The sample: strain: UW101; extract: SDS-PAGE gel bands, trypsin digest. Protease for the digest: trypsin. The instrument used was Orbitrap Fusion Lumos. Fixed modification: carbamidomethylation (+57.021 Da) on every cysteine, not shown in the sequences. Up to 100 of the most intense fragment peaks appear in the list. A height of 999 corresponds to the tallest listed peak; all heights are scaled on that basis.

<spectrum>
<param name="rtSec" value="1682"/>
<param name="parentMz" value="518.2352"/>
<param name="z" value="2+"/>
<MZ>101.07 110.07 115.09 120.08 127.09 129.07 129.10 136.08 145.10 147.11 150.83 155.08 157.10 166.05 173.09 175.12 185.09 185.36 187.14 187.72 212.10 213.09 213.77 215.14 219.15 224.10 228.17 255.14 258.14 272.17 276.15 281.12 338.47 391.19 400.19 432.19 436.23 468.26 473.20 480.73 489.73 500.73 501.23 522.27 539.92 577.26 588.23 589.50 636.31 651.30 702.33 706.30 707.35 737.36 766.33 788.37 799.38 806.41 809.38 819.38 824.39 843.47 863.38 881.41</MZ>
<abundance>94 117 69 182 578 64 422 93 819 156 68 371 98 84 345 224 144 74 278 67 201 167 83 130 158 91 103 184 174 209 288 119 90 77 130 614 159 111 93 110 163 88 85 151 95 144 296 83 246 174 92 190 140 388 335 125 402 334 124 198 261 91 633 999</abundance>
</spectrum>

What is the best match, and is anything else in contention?
TAPDLM[Oxidation]DEK, 0.99

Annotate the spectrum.
129.10 -> y1-H2O, 145.10 -> a2, 147.11 -> y1, 155.08 -> b2-H2O, 173.09 -> b2, 258.14 -> y2-H2O, 276.15 -> y2, 400.19 -> y7-CH4SO++, 432.19 -> y7++, 473.20 -> PDLM[Oxidation] internal, 588.23 -> PDLM[Oxidation]D internal, 651.30 -> y5, 702.33 -> y6-CH4SO, 766.33 -> y6, 799.38 -> y7-CH4SO, 863.38 -> y7